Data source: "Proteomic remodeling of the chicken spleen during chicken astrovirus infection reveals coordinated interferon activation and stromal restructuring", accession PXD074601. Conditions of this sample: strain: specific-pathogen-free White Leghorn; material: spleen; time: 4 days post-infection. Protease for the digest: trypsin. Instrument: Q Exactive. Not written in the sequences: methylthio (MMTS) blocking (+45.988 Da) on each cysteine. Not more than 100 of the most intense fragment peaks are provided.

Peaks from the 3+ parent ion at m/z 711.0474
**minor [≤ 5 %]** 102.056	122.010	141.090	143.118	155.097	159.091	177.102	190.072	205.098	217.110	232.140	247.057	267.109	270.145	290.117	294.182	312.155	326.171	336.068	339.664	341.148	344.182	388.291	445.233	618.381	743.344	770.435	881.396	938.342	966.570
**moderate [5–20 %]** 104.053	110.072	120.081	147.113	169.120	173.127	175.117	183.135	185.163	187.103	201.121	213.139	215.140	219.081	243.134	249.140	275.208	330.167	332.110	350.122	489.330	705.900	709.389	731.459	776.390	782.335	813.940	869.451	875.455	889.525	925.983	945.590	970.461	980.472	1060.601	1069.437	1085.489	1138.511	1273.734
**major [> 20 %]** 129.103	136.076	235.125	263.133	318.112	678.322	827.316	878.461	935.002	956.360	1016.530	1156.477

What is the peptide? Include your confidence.
- VYIESEHNVDTLLETLKK [near certain, 99%]

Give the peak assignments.
imm. E at 102.056, imm. H at 110.072, y1-H2O at 129.103, imm. Y at 136.076, y1 at 147.113, y2 at 275.208, int. IES-H2O at 312.155, int. LET-H2O at 326.171, int. IES at 330.167, int. LET at 344.182, y3 at 388.291, y4 at 489.330, y5 at 618.381, y12 2+ at 705.900, y6 at 731.459, y14 2+ at 813.940, y15-H2O 2+ at 869.451, y15 2+ at 878.461, y16-H2O 2+ at 925.983, y16 2+ at 935.002, y8 at 945.590, y17 2+ at 1016.530, y11 at 1273.734

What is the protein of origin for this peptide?
Copper transport protein ATOX1 (A0A8V0YNQ4), residues 52 to 69.